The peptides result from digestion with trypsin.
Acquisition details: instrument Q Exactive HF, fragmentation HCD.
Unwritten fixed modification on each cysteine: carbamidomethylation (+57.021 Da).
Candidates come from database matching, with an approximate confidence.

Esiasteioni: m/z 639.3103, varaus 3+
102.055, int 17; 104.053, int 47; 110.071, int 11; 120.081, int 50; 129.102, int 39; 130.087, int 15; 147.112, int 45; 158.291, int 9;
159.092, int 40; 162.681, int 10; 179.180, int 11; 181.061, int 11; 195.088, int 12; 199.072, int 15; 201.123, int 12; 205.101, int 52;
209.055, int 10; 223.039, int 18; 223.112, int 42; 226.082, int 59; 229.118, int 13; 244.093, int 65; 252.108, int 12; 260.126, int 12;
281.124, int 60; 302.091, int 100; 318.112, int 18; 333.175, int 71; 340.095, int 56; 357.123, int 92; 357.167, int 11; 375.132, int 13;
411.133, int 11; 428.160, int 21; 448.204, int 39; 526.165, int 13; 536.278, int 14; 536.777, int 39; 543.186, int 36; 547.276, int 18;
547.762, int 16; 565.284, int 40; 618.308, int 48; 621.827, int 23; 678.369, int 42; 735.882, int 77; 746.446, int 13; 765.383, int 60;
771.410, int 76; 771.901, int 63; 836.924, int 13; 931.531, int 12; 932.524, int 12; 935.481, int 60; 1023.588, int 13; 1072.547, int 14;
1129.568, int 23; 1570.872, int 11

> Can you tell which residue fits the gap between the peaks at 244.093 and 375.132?
The gap amounts to 131.039; the matching residue is methionine (M) at residue mass 131.040.

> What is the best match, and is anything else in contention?
1. ENMADLLGHGIFAVDGEK: confident, 99%

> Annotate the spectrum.
y1 (147.11), y3 (333.18), y4 (448.20), y5 (547.28), y6 (618.31), y7 (765.38), y9 (935.48), y10 (1072.55), y10 2+ (536.78), y11 (1129.57), y11 2+ (565.28), y12 2+ (621.83), y13 2+ (678.37), y14 2+ (735.88), y15 2+ (771.41), y16 2+ (836.92), b2 (244.09), b3 (375.13), y1-H2O (129.10), y1-NH3 (130.09), b2-H2O (226.08), b3-H2O (357.12), b4-H2O (428.16), b5-H2O (543.19), a1 (102.06), GH internal (195.09), DL-CO internal (201.12), DL internal (229.12), GHG internal (252.11), MAD internal (318.11), Imm-M (104.05), Imm-H (110.07), Imm-F (120.08)

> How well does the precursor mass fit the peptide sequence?
Error in ppm: -2.9 (calculated m/z 639.3121).

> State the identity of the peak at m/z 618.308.
At m/z 618.308 the ion is y6, which denotes the last 6 residues (AVDGEK), charge 1+.

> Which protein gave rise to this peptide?
At2g45510 (CYP704A2, O64631), residues 108 to 125; number of other genes with the same peptide: 1.

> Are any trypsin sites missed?
Missed cleavages: none.